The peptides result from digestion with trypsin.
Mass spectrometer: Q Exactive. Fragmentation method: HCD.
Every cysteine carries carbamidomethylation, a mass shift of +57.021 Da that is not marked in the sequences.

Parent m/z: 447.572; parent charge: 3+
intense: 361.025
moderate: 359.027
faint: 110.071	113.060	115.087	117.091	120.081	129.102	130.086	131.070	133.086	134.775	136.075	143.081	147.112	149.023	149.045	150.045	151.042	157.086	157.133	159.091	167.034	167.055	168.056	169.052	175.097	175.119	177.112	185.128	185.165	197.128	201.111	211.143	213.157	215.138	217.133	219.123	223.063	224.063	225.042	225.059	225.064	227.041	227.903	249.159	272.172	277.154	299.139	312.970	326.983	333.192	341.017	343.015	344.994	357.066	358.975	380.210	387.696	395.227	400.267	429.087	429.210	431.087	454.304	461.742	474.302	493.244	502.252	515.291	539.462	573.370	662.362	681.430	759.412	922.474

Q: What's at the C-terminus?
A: Residue: arginine (R).

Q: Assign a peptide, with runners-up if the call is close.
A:
1. AALYYPFDKPR - high, 99%

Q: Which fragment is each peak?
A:
175.119 y1 +R
272.172 y2 +P
400.267 y3 +K
515.291 y4 +D
662.362 y5 +F
759.412 y6 +P
380.210 y6^2
922.474 y7 +Y
461.742 y7^2
143.081 b2 +AA
115.087 a2
120.081 immonium F
136.075 immonium Y

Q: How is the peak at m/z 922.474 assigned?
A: The signal at m/z 922.474 is annotated y7: the last 7 residues (YPFDKPR), charge 1+.